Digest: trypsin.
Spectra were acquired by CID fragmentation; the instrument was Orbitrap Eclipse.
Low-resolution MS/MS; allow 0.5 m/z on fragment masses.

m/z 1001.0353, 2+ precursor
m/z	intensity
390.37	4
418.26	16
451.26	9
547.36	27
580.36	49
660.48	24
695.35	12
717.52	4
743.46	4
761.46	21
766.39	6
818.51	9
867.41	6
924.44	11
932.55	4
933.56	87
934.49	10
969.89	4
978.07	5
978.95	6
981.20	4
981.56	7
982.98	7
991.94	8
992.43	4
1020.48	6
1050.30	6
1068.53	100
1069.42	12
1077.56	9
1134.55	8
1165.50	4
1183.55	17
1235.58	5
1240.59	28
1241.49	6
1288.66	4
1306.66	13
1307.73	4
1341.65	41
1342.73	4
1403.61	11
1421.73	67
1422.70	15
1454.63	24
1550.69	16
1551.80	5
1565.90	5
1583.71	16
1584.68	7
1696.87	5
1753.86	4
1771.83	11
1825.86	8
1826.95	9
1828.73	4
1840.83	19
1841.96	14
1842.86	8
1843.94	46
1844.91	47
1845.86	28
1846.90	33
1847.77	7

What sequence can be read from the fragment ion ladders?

The neutral mass calculated from the precursor m/z 1001.0353 and charge 2+ is 2000.056 Da.

y ions read from the C-terminal end; the starting point is water plus a proton (19.018):
y1 451.26: +432.24 = K(+304.21)
y2 580.36: +129.10 = E
y3 695.35: +114.99 = D
y4 766.39: +71.04 = A
y5 867.41: +101.02 = T
y6 924.44: +57.03 = G
y7 981.56: +57.12 = G
y8 1068.53: +86.97 = S
y9 1183.55: +115.02 = D
y10 1240.59: +57.04 = G
y11 1341.65: +101.06 = T
y12 1454.63: +112.98 = L/I
y13 1583.71: +129.08 = E
Subtract the last y ion from the whole peptide (MH+): 417.35 = L/I with the terminal +304.21

In the b series, reading runs from the N-terminus and begins at a proton (1.007):
b1 418.26: +417.25 = L/I with the terminal +304.21
b2 547.36: +129.10 = E
b3 660.48: +113.12 = L/I
b4 761.46: +100.98 = T
b5 818.51: +57.05 = G
b6 933.56: +115.05 = D
b7 1020.48: +86.92 = S
b8 1077.56: +57.08 = G
b9 1134.55: +56.99 = G
b10 1235.58: +101.03 = T
b11 1306.66: +71.08 = A
b12 1421.73: +115.07 = D
b13 1550.69: +128.96 = E
From the final b ion to the whole peptide (MH+ minus water): 432.36 = K(+304.21)

The peptide matched here is [+304.2071]-LELTGDSGGTADEK[+304.2071]; its mass is calculated as 2000.056 Da. Caveat: nothing in these steps tells L from I.

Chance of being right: 0.99
What each peak is:
ion	m/z
y8	1068.53
b6	933.56
b12	1421.73
y2	580.36
y11	1341.65
y10	1240.59
b2	547.36
b3	660.48
y12	1454.63
b4	761.46
y9	1183.55
b1	418.26
b13	1550.69
y13	1583.71
b12 isotope	1422.70
b11	1306.66
y3	695.35
y8 isotope	1069.42
b12-H2O	1403.61
y6	924.44
b6 isotope	934.49
b8	1077.56
b5	818.51
y1	451.26
precursor-H2O^2	991.94
b9	1134.55
y13 isotope	1584.68
y7	981.56
y4	766.39
y10 isotope	1241.49
b7	1020.48
y5	867.41
b10	1235.58
b13 isotope	1551.80
y11 isotope	1342.73
b11 isotope	1307.73
b4-H2O	743.46
b11-H2O	1288.66
a1	390.37
y9-H2O	1165.50